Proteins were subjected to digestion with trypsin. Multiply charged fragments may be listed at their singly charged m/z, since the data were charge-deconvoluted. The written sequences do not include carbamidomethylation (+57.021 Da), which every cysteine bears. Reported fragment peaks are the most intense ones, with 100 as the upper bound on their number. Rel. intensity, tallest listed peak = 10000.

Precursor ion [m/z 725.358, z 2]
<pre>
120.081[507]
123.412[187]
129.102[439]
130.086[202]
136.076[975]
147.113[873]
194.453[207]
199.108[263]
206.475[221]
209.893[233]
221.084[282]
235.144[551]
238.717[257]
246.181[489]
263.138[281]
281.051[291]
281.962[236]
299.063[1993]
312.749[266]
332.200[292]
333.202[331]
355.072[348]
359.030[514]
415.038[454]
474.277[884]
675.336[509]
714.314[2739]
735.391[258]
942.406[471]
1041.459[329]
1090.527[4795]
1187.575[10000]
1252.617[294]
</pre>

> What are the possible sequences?
YVPPEEFNPMVK (99%)

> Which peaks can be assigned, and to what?
imm F at 120.081, y1-18 at 129.102, y1-17 at 130.086, imm Y at 136.076, y1 at 147.113, a2 at 235.144, y2 at 246.181, b2 at 263.138, a3 at 332.200, y4 at 474.277, int PPEEFN at 714.314, y6 at 735.391, y9 at 1090.527, y10 at 1187.575

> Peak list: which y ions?
y1, y2, y4, y6, y9 and y10.

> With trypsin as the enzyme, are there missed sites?
It has none.